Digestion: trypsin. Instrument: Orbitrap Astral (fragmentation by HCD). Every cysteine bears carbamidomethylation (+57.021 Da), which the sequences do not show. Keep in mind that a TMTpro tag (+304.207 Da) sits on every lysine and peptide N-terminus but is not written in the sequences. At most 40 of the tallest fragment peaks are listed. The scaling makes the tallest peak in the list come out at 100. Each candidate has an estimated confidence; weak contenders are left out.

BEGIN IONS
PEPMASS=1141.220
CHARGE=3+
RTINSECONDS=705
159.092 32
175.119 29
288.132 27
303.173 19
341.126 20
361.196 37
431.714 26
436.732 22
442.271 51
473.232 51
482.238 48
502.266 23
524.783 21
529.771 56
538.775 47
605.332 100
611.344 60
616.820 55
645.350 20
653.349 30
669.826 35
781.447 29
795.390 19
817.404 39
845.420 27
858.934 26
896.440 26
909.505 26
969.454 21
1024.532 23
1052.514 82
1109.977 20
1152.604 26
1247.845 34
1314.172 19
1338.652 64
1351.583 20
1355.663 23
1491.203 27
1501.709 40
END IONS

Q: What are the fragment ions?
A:
175.119,y1
361.196,y2
611.344,y4
781.447,y6
909.505,y7
1024.532,y8
1152.604,y9
1338.652,y11
669.826,y11^2+
1501.709,y12
442.271,b1
605.332,b2
303.173,b2^2+
431.714,b4^2+
482.238,b5^2+
538.775,b6^2+
616.820,b8^2+
817.404,b11^2+
473.232,b5-H2O^2+
529.771,b6-H2O^2+
858.934,b12-H2O^2+
288.132,TW internal
159.092,immonium W

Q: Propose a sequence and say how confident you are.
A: HYPCTLVGTWNTWYGEQDQAVHLWR [99%]

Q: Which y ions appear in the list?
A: y1, y2, y4, y6, y7, y8, y9, y11 and y12.

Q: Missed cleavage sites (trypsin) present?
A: There are none.

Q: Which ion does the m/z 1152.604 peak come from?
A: m/z: 1152.604 | Ion: y9 | Description: the last 9 residues (QDQAVHLWR), charge 1+

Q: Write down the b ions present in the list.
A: b1, b2, b4, b5, b6, b8 and b11.